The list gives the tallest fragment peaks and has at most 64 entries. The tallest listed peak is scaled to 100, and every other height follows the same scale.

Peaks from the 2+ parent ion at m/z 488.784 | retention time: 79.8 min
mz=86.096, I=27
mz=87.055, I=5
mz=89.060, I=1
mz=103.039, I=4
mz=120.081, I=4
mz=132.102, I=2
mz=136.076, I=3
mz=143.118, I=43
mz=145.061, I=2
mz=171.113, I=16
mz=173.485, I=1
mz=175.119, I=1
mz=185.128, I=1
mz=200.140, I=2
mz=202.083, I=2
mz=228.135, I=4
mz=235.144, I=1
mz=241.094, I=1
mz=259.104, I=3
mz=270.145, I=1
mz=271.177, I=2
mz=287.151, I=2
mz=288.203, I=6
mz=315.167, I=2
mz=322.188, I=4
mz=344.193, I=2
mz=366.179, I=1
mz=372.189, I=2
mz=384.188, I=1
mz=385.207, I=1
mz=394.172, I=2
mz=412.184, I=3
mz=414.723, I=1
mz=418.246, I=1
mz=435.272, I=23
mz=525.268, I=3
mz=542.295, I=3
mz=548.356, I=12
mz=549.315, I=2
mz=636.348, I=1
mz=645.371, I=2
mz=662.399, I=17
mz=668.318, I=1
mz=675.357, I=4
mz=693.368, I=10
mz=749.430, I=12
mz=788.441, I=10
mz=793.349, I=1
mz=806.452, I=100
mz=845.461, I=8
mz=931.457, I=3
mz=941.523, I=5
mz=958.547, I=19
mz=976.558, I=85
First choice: GLGSNIFRL (prob. 99%)
Chemical formula: C44H73N13O12
Share of listed intensity explained: 84%
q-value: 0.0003
From protein: Leucine-rich repeat-containing protein 41 (LRRC41, Q15345)
Location: 499-507
Taxon: Homo sapiens
Peak annotations:
mz=86.096, I=27, annotation=L/I immonium
mz=87.055, I=5, annotation=N immonium
mz=89.060, I=1, annotation=unknown
mz=103.039, I=4, annotation=unknown
mz=120.081, I=4, annotation=F immonium
mz=132.102, I=2, annotation=y1
mz=136.076, I=3, annotation=unknown
mz=143.118, I=43, annotation=a2
mz=145.061, I=2, annotation=int GS
mz=171.113, I=16, annotation=b2
mz=173.485, I=1, annotation=unknown
mz=175.119, I=1, annotation=unknown
mz=185.128, I=1, annotation=unknown
mz=200.140, I=2, annotation=a3
mz=202.083, I=2, annotation=int SN
mz=228.135, I=4, annotation=b3
mz=235.144, I=1, annotation=unknown
mz=241.094, I=1, annotation=int GSN-H2O
mz=259.104, I=3, annotation=int GSN
mz=270.145, I=1, annotation=unknown
mz=271.177, I=2, annotation=y2-NH3
mz=287.151, I=2, annotation=unknown
mz=288.203, I=6, annotation=y2
mz=315.167, I=2, annotation=b4
mz=322.188, I=4, annotation=unknown
mz=344.193, I=2, annotation=unknown
mz=366.179, I=1, annotation=unknown
mz=372.189, I=2, annotation=int LGSN
mz=384.188, I=1, annotation=unknown
mz=385.207, I=1, annotation=unknown
mz=394.172, I=2, annotation=unknown
mz=412.184, I=3, annotation=b5-NH3
mz=414.723, I=1, annotation=b8-NH3++
mz=418.246, I=1, annotation=y3-NH3
mz=435.272, I=23, annotation=y3
mz=525.268, I=3, annotation=b6-NH3
mz=542.295, I=3, annotation=b6
mz=548.356, I=12, annotation=y4
mz=549.315, I=2, annotation=unknown
mz=636.348, I=1, annotation=unknown
mz=645.371, I=2, annotation=y5-NH3
mz=662.399, I=17, annotation=y5
mz=668.318, I=1, annotation=unknown
mz=675.357, I=4, annotation=unknown
mz=693.368, I=10, annotation=unknown
mz=749.430, I=12, annotation=y6
mz=788.441, I=10, annotation=y7-H2O
mz=793.349, I=1, annotation=unknown
mz=806.452, I=100, annotation=y7
mz=845.461, I=8, annotation=b8
mz=931.457, I=3, annotation=unknown
mz=941.523, I=5, annotation=unknown
mz=958.547, I=19, annotation=unknown
mz=976.558, I=85, annotation=prec

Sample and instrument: The sample was prepared from Homo sapiens. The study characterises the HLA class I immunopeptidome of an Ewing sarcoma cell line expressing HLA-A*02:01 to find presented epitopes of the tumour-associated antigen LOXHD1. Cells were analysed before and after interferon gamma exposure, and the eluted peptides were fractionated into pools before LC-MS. No enzymatic digestion preceded the measurement of these peptides. Recorded on Orbitrap Fusion.